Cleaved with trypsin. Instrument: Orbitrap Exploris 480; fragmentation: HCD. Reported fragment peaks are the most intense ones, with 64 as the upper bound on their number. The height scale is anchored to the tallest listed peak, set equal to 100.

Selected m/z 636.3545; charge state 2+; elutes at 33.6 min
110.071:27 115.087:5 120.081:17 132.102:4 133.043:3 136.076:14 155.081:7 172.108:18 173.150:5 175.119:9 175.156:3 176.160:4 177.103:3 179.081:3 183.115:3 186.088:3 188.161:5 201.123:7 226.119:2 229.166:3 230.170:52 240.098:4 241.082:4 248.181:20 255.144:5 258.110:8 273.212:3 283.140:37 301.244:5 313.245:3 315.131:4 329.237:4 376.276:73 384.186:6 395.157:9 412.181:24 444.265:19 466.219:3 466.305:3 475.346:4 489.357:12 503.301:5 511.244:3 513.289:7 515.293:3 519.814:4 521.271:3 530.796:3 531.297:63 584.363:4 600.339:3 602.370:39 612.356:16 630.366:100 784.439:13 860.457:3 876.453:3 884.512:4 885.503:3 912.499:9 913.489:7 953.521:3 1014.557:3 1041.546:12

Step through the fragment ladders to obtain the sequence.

The 2+ precursor ion, m/z 636.3545, has neutral mass 1270.694 Da.

b-ion series, N-terminus onward, starting at 1.007 (a proton):
b1 329.237: +328.230 = V with the terminal +229.16
b2 444.265: +115.028 = D
b3 531.297: +87.032 = S
b4 630.366: +99.069 = V
b6 784.439: +154.073 = tentatively G + P, order unknown
b7 912.499: +128.060 = Q
b8 1041.546: +129.047 = E
What remains between the final b ion and the whole peptide (MH+, less water)? 212.15 = tentatively L/I + V, order unknown

From these steps alone: (+229.16)-VDSV<gap 154.073>QE<gap 212.15>.

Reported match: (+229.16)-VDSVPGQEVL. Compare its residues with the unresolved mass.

PG accounts for the 154.073 gap (calc. 154.074).
VL accounts for the 212.15 gap (calc. 212.152).
The whole peptide comes to 1270.697 Da, against 1270.694 measured.

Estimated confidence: almost certain
Peaks accounted for: 132.102 -> y(1) | 230.170 -> tag ion | 283.140 -> int PGQ | 301.244 -> a(1) | 315.131 -> int GQE | 329.237 -> b(1) | 412.181 -> int PGQE | 444.265 -> b(2) | 503.301 -> a(3) | 513.289 -> b(3)-H2O | 531.297 -> b(3) | 602.370 -> a(4) | 612.356 -> b(4)-H2O | 630.366 -> b(4) | 784.439 -> b(6) | 912.499 -> b(7) | 1041.546 -> b(8)